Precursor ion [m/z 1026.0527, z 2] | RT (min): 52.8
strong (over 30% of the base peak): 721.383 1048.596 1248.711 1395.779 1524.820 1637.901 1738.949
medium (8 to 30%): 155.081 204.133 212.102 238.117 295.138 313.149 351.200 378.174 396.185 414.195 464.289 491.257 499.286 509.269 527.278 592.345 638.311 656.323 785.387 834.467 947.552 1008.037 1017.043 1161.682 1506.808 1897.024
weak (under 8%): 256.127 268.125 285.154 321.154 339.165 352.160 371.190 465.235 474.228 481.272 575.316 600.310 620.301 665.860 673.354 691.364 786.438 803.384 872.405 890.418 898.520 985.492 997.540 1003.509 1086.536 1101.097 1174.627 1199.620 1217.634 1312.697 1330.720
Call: GPGTTIEFSITLIEQLFGK - firm
Elemental formula: C95H151N21O29
Calculated monoisotopic mass: 2050.0987 Da
Precursor error: -3.8 ppm
Explained intensity: 84%
Bonds covered: 16 of 18
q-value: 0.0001
Species: Arabidopsis thaliana
Order not shown by the fragments: Q15-L16, G18-K19
Peak identities: 155.081 [b2] | 204.133 [y2] | 212.102 [b3] | 238.117 [int(PGT-H2O)] | 256.127 [int(PGT)] | 285.154 [a4] | 295.138 [b4-H2O] | 313.149 [b4] | 351.200 [y3] | 371.190 [int(IEQ)] | 396.185 [b5-H2O] | 414.195 [b5] | 499.286 [a6] | 509.269 [b6-H2O] | 527.278 [b6] | 575.316 [y5-NH3] | 592.345 [y5] | 638.311 [b7-H2O] | 656.323 [b7] | 721.383 [y6] | 803.384 [b8] | 834.467 [y7] | 872.405 [b9-H2O] | 890.418 [b9] | 947.552 [y8] | 985.492 [b10-H2O] | 997.540 [y18^2+] | 1003.509 [b10] | 1017.043 [precursor-H2O^2+] | 1048.596 [y9] | 1086.536 [b11-H2O] | 1161.682 [y10] | 1199.620 [b12-H2O] | 1217.634 [b12] | 1248.711 [y11] | 1312.697 [b13-H2O] | 1330.720 [b13] | 1395.779 [y12] | 1506.808 [y13-H2O] | 1524.820 [y13] | 1637.901 [y14] | 1738.949 [y15] | 1897.024 [y17]

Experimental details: Material from Arabidopsis thaliana was analysed. Conditions of this sample: strain: PSB-D; material: cell suspension culture. Digested with trypsin. MS used: Q Exactive.